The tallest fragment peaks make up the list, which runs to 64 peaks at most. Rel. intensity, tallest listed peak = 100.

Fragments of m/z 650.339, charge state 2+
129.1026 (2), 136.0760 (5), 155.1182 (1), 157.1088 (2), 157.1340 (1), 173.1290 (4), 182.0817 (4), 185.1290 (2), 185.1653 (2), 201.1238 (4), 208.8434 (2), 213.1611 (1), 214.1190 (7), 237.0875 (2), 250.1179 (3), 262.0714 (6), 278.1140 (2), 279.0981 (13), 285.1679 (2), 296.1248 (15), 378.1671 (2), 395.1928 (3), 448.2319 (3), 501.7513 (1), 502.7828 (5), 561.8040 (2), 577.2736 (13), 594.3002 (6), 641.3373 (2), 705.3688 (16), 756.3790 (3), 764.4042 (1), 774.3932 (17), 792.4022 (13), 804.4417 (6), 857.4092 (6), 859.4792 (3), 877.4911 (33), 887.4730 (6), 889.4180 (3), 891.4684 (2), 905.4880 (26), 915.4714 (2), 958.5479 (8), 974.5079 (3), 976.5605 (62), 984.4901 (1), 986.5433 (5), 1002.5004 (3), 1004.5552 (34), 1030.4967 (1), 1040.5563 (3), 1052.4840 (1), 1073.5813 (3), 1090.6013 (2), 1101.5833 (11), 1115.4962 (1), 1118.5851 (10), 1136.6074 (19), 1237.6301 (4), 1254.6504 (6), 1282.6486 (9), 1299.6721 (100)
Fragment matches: imm Y 136.0760; y_1 182.0817; y_2-18 278.1140; y_2-17 279.0981; b_2 285.1679; y_2 296.1248; y_3-17 378.1671; y_3 395.1928; b_3 448.2319; b_8(2+) 502.7828; b_4 577.2736; precursor-18(2+) 641.3373; b_5 705.3688; a_6 764.4042; b_6-18 774.3932; b_6 792.4022; a_7 877.4911; b_7-18 887.4730; b_7 905.4880; a_8 976.5605; b_8-18 986.5433; b_8 1004.5552; precursor 1299.6721
Candidate: RQYEKSIVNY
How sure: confident, 99%
Modifications: none | Bond coverage: 8 of 9 | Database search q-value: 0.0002 | Source protein: Alpha-actinin-1 (ACTN1, P12814) | Position in protein: 672-681 | Stretches of unproven order: R1-Q2

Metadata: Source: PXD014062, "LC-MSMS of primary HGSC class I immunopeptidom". The sample derives from Homo sapiens. Sample conditions: material: ovarian tumor tissue; clinical group: high-grade serous ovarian carcinoma; extract: MHC class I immunoprecipitated peptides (W6/32). Note that the peptides were measured with no protease digestion. The instrument used was Q Exactive HF.